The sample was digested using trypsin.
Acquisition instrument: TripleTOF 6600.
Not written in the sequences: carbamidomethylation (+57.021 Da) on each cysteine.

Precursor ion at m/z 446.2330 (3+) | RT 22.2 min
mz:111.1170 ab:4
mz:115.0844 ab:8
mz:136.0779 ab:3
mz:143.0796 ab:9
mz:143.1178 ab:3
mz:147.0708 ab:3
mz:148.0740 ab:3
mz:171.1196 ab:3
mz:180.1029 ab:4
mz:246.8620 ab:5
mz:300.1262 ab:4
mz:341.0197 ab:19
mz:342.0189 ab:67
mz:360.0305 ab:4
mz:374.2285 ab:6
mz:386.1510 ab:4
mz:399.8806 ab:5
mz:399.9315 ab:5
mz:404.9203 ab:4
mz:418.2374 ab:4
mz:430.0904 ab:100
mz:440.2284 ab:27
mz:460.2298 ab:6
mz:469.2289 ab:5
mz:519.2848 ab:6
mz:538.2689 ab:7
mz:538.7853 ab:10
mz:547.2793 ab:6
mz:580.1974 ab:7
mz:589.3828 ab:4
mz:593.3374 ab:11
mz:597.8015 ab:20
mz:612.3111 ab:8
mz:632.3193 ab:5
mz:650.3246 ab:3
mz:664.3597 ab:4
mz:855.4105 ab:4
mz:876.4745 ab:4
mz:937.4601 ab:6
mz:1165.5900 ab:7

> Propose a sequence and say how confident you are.
- AATGVGVMMTDRK	strong, 90%

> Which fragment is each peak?
440.2284  precursor-H2O+++
597.8015  y11++
143.0796  b2
115.0844  a2
538.2689  y10-H2O++
460.2298  y8-H2O++
519.2848  y4
547.2793  y10++
937.4601  y8
632.3193  y5-H2O
469.2289  y8++
418.2374  y3
650.3246  y5

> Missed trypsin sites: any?
1 skipped, after R12.

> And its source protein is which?
S-(hydroxymethyl)glutathione dehydrogenase (CEY00_Acc14678, A0A2R6QSH7), residues 118 to 130.

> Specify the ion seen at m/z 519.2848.
The ion y4 accounts for m/z 519.2848: the last 4 residues (TDRK), charge 1+.

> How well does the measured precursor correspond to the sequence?
By calculation the m/z is 446.2286, which means an error of +9.9 ppm.